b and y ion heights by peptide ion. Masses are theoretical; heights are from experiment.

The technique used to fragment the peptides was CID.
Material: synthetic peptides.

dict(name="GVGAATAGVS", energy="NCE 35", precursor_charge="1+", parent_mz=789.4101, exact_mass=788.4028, peaks=[(262.140, 1, "y3"), (285.156, 1, "b4"), (333.177, 1, "y4"), (356.193, 2, "b5"), (434.225, 5, "y5"), (457.241, 4, "b6"), (505.262, 3, "y6"), (528.278, 20, "b7"), (576.299, 1, "y7"), (585.299, 13, "b8"), (633.320, 7, "y8"), (684.367, 100, "b9"), (732.389, 1, "y9")])

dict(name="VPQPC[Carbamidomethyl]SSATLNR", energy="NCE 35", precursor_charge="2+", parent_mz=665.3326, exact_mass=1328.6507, peaks=[(197.128, 1, "b2"), (289.162, 3, "y2"), (325.187, 6, "b3"), (331.185, 2, "y6²⁺"), (402.246, 4, "y3"), (422.240, 3, "b4"), (503.243, 24, "y9²⁺"), (503.294, 24, "y4"), (567.272, 7, "y10²⁺"), (574.331, 10, "y5"), (582.270, 3, "b5"), (615.798, 51, "y11²⁺"), (661.363, 3, "y6"), (748.395, 6, "y7"), (756.334, 2, "b7"), (827.372, 1, "b8"), (908.425, 5, "y8"), (928.419, 1, "b9"), (1005.478, 100, "y9"), (1041.503, 1, "b10"), (1133.537, 10, "y10"), (1155.546, 2, "b11"), (1230.590, 1, "y11")])

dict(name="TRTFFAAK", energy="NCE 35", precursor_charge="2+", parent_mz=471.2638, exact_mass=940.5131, peaks=[(147.113, 18, "y1"), (218.150, 16, "y2"), (258.156, 4, "b2"), (289.187, 9, "y3"), (292.166, 1, "y5²⁺"), (327.174, 1, "b5²⁺"), (342.689, 1, "y6²⁺"), (359.204, 4, "b3"), (362.692, 3, "b6²⁺"), (398.211, 4, "b7²⁺"), (420.740, 6, "y7²⁺"), (436.255, 7, "y4"), (506.272, 4, "b4"), (583.324, 3, "y5"), (653.341, 20, "b5"), (684.372, 15, "y6"), (724.378, 60, "b6"), (795.415, 100, "b7")])

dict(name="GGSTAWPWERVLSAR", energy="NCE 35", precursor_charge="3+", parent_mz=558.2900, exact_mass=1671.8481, peaks=[(167.098, 1, "y3²⁺"), (175.119, 1, "y1"), (202.082, 1, "b3"), (223.640, 1, "y4²⁺"), (246.156, 1, "y2"), (273.174, 1, "y5²⁺"), (303.130, 1, "b4"), (333.188, 2, "y3"), (351.224, 3, "y6²⁺"), (374.167, 7, "b5"), (415.746, 2, "y7²⁺"), (446.272, 2, "y4"), (508.785, 12, "y8²⁺"), (545.341, 4, "y5"), (557.312, 1, "y9²⁺"), (564.765, 1, "b10²⁺"), (614.299, 2, "b11²⁺"), (650.352, 100, "y10²⁺"), (657.299, 1, "b7"), (670.841, 1, "b12²⁺"), (685.870, 29, "y11²⁺"), (701.442, 1, "y6"), (714.357, 1, "b13²⁺"), (736.394, 13, "y12²⁺"), (779.910, 2, "y13²⁺"), (808.421, 1, "y14²⁺"), (830.484, 4, "y7"), (843.378, 1, "b8"), (972.421, 1, "b9"), (1016.564, 1, "y8")])

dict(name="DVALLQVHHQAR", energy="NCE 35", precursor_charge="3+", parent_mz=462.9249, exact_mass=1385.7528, peaks=[(175.119, 1, "y1"), (215.103, 7, "b2"), (246.156, 1, "y2"), (256.140, 1, "y4²⁺"), (286.140, 5, "b3"), (324.670, 1, "y5²⁺"), (374.204, 2, "y6²⁺"), (374.215, 2, "y3"), (399.224, 3, "b4"), (438.233, 2, "y7²⁺"), (438.751, 1, "b8²⁺"), (494.775, 19, "y8²⁺"), (507.280, 1, "b9²⁺"), (511.274, 1, "y4"), (512.308, 1, "b5"), (551.317, 18, "y9²⁺"), (571.309, 1, "b10²⁺"), (586.836, 100, "y10²⁺"), (636.370, 1, "y11²⁺"), (640.366, 1, "b6"), (648.332, 1, "y5"), (739.435, 1, "b7"), (747.401, 1, "y6"), (875.459, 1, "y7"), (876.494, 1, "b8"), (1013.553, 1, "b9")])

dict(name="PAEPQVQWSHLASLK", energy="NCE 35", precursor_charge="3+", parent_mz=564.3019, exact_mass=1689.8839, peaks=[(169.097, 4, "b2"), (209.637, 1, "y4²⁺"), (260.197, 1, "y2"), (298.140, 13, "b3"), (334.708, 2, "y6²⁺"), (347.229, 3, "y3"), (378.224, 2, "y7²⁺"), (395.193, 1, "b4"), (418.266, 3, "y4"), (471.264, 6, "y8²⁺"), (523.251, 7, "b5"), (531.350, 4, "y5"), (535.293, 4, "y9²⁺"), (580.778, 2, "b10²⁺"), (584.827, 4, "y10²⁺"), (622.320, 4, "b6"), (637.320, 3, "b11²⁺"), (648.857, 2, "y11²⁺"), (668.409, 5, "y6"), (672.838, 4, "b12²⁺"), (697.383, 100, "y12²⁺"), (716.354, 2, "b13²⁺"), (750.378, 6, "b7"), (755.441, 10, "y7"), (761.904, 26, "y13²⁺"), (772.896, 2, "b14²⁺"), (797.423, 26, "y14²⁺"), (936.457, 1, "b8"), (941.520, 12, "y8"), (1023.489, 1, "b9"), (1069.579, 4, "y9"), (1160.548, 1, "b10"), (1168.647, 2, "y10"), (1296.706, 1, "y11"), (1393.759, 1, "y12"), (1431.702, 1, "b13")])

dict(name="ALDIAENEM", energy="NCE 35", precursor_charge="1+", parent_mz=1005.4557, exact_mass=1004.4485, peaks=[(300.155, 2, "b3"), (393.144, 5, "y3"), (413.239, 2, "b4"), (484.277, 9, "b5"), (522.186, 6, "y4"), (593.224, 17, "y5"), (613.319, 25, "b6"), (706.308, 7, "y6"), (727.362, 17, "b7"), (821.335, 15, "y7"), (856.405, 100, "b8"), (934.419, 1, "y8")])

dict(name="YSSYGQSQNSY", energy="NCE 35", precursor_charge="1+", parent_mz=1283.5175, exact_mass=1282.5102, peaks=[(383.156, 5, "y3"), (501.198, 2, "b4"), (511.215, 10, "y4"), (558.219, 3, "b5"), (598.247, 33, "y5"), (686.278, 33, "b6"), (726.305, 15, "y6"), (773.310, 20, "b7"), (783.327, 64, "y7"), (901.369, 49, "b8"), (946.390, 71, "y8"), (1015.412, 100, "b9"), (1033.422, 84, "y9"), (1102.444, 89, "b10"), (1120.454, 10, "y10")])

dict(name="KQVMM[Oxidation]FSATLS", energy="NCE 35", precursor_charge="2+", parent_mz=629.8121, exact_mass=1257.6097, peaks=[(219.134, 4, "y2"), (257.161, 1, "b2"), (320.182, 2, "y3"), (356.229, 3, "b3"), (391.190, 1, "b6²⁺"), (391.219, 1, "y4"), (434.706, 1, "b7²⁺"), (470.225, 3, "b8²⁺"), (478.251, 3, "y5"), (487.270, 4, "b4"), (520.749, 19, "b9²⁺"), (577.291, 100, "b10²⁺"), (634.305, 1, "b5"), (772.355, 3, "y7"), (781.374, 10, "b6"), (868.406, 5, "b7"), (903.395, 3, "y8"), (939.443, 9, "b8"), (1002.463, 1, "y9"), (1040.490, 16, "b9"), (1130.522, 5, "y10"), (1153.574, 1, "b10")])

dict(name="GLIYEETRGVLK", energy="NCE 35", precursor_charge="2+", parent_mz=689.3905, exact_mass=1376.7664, peaks=[(260.197, 27, "y2"), (284.197, 16, "b3"), (337.221, 1, "y6²⁺"), (359.265, 2, "y3"), (401.743, 1, "y7²⁺"), (416.287, 17, "y4"), (447.260, 3, "b4"), (466.264, 7, "y8²⁺"), (481.751, 3, "b8²⁺"), (510.261, 5, "b9²⁺"), (547.796, 83, "y9²⁺"), (559.796, 4, "b10²⁺"), (572.388, 15, "y5"), (576.303, 4, "b5"), (604.338, 85, "y10²⁺"), (616.338, 3, "b11²⁺"), (660.880, 11, "y11²⁺"), (673.436, 39, "y6"), (705.345, 2, "b6"), (802.478, 52, "y7"), (806.393, 1, "b7"), (931.521, 69, "y8"), (962.494, 21, "b8"), (1019.516, 18, "b9"), (1094.584, 80, "y9"), (1118.584, 100, "b10"), (1207.668, 12, "y10"), (1231.668, 81, "b11")])

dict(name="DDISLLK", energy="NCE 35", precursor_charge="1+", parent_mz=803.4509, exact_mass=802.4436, peaks=[(231.061, 1, "b2"), (260.197, 6, "y2"), (344.145, 7, "b3"), (373.281, 8, "y3"), (431.177, 11, "b4"), (460.313, 14, "y4"), (544.261, 26, "b5"), (573.397, 100, "y5"), (657.345, 20, "b6"), (688.424, 34, "y6")])

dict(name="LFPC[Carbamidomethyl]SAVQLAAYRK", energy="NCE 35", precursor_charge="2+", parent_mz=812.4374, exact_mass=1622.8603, peaks=[(261.160, 1, "b2"), (303.214, 1, "y2"), (358.213, 1, "b3"), (425.251, 1, "y7²⁺"), (466.277, 1, "y3"), (510.303, 1, "y9²⁺"), (518.243, 1, "b4"), (537.314, 3, "y4"), (605.275, 1, "b5"), (608.352, 3, "y5"), (633.835, 1, "y11²⁺"), (676.312, 1, "b6"), (682.361, 100, "y12²⁺"), (721.436, 3, "y6"), (739.385, 1, "b13²⁺"), (755.895, 4, "y13²⁺"), (775.381, 1, "b7"), (849.494, 5, "y7"), (903.439, 1, "b8"), (948.562, 3, "y8"), (1016.523, 1, "b9"), (1019.600, 2, "y9"), (1087.560, 1, "b10"), (1106.632, 4, "y10"), (1158.598, 1, "b11"), (1266.662, 1, "y11"), (1321.661, 1, "b12"), (1363.715, 5, "y12"), (1477.762, 1, "b13"), (1510.783, 1, "y13")])